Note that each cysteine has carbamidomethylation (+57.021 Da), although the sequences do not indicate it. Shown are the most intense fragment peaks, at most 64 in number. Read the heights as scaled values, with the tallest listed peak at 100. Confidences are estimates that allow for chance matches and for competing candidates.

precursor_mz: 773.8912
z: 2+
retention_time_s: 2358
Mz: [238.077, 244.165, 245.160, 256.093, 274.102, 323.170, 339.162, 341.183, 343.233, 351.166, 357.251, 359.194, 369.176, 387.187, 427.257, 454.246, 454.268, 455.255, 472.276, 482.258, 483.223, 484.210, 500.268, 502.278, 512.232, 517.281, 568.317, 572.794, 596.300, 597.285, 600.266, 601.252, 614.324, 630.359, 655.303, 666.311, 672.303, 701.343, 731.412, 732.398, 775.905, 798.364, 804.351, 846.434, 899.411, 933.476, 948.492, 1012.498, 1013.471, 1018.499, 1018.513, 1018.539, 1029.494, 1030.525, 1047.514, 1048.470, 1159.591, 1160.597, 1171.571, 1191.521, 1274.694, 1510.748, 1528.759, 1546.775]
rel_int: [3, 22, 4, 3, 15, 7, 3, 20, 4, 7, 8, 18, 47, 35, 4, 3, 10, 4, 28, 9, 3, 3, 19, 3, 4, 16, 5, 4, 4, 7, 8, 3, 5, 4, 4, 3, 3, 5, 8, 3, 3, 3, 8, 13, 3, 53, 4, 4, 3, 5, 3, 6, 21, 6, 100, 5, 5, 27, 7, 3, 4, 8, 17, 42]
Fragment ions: 244.165: y2 | 256.093: b3-H2O | 274.102: b3 | 357.251: y3 | 359.194: a4 | 369.176: b4-H2O | 387.187: b4 | 472.276: a5 | 482.258: b5-H2O | 500.268: b5 | 517.281: y4 | 596.300: b6-H2O | 597.285: b6-NH3 | 614.324: b6 | 630.359: y5 | 701.343: b7 | 731.412: y6 | 798.364: b8-H2O | 846.434: y7 | 899.411: b9-H2O | 933.476: y8 | 1012.498: b10-H2O | 1013.471: b10-NH3 | 1029.494: y9-H2O | 1030.525: b10 | 1047.514: y9 | 1160.597: y10 | 1546.775: p
Rank 1: EGSLINSDTLCIPK
How sure: secure
Runners-up: nothing close
Calculated mass: 1545.7709 Da
Precursor mass error: -1.9 ppm
Intensity explained: 74%
Bonds covered: 10 of 13
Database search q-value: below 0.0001
Source protein: Putrescine-binding periplasmic protein (CCNA_03239, A0A0H3CBV6)
Position in protein: 270-283
Organism: Caulobacter vibrioides
Residues whose order the peaks leave open: E1-S3, P13-K14

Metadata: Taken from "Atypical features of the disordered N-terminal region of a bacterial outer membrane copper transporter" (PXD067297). The sample was obtained from Caulobacter vibrioides NA1000. Protein digestion was performed with trypsin. The instrument used was timsTOF Pro.